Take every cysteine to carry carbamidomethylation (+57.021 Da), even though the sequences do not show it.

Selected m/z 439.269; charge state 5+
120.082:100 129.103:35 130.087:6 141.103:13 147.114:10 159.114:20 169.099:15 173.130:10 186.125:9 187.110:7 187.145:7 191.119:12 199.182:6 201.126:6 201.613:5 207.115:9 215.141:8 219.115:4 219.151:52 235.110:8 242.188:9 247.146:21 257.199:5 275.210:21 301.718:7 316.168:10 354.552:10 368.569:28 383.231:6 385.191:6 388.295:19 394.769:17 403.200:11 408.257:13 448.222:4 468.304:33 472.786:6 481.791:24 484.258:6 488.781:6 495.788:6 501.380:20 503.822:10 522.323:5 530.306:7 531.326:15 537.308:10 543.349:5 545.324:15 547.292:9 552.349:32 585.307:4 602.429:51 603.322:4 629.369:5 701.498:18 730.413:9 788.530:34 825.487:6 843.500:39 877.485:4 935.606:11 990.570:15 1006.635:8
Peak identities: Imm-F = 120.082; a2 = 219.151; y5 = 602.429; y1-H2O = 129.103; y7 = 788.530; y8(2+) = 468.304; y10(2+) = 552.349; y10(3+) = 368.569; y2 = 275.210; b2 = 247.146; SV-CO internal = 159.114; y4 = 501.380; y3 = 388.295; y6 = 701.498; y7(2+) = 394.769; b10(2+) = 545.324; PA internal = 169.099; PA-CO internal = 141.103; AF-CO internal = 191.119; PAFS internal = 403.200; y8 = 935.606; PAF internal = 316.168; y9(2+) = 503.822; IS-CO internal = 173.130; y1 = 147.114; FS-CO internal = 207.115; b5 = 547.292; GK internal = 186.125; KI internal = 242.188; TL internal = 215.141; FS internal = 235.110; y9 = 1006.635; TL-CO internal = 187.145; y5(2+) = 301.718; SV internal = 187.110; b9(2+) = 488.781; IS internal = 201.126; y1-NH3 = 130.087; y2-H2O = 257.199; b12(2+) = 629.369; y10-H2O(2+) = 543.349; PAFSVT internal = 603.322; FGKD internal = 448.222; AF internal = 219.115
Proposed sequence: VFGKDTKISIPAFSVTLIKK [confident]
Formula: C104H174N24O27
Explained intensity: 78%
From protein: GRAM domain-containing protein 2B (GRAMD2B, Q96HH9)
Order not fixed by the main ion series: V1-F2, G3-D5, T6-S9

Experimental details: Organism: Homo sapiens. Digestion: trypsin. Fragmentation used: HCD.